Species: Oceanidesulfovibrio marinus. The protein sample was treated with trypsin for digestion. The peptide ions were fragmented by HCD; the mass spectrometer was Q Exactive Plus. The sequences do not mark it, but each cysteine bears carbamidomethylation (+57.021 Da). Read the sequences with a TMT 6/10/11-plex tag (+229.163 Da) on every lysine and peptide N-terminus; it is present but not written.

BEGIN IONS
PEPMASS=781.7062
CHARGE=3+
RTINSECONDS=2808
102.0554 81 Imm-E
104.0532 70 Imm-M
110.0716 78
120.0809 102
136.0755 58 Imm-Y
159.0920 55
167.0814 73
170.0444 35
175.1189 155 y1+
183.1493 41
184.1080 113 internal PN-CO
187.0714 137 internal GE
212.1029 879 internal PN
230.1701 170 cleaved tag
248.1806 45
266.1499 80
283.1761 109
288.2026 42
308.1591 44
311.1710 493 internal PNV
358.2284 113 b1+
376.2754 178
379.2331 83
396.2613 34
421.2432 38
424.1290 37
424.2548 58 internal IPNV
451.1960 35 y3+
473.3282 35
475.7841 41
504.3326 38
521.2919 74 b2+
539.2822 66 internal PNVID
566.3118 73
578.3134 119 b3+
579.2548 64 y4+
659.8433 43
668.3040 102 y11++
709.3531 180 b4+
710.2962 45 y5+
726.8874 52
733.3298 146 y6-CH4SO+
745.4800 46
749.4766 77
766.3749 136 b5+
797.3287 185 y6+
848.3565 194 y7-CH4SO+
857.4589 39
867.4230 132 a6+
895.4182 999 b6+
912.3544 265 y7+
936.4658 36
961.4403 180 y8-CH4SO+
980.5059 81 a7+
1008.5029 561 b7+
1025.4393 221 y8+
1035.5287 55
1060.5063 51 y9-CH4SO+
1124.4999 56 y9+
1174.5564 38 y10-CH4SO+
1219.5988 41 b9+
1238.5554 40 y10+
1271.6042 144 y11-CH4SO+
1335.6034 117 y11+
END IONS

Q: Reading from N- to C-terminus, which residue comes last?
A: That is arginine (R).

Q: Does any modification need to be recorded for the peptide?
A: Yes, the following: oxidation on M16.

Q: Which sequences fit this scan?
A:
1) QYGMGEIPNVIDSMQM[Oxidation]ER [almost certain]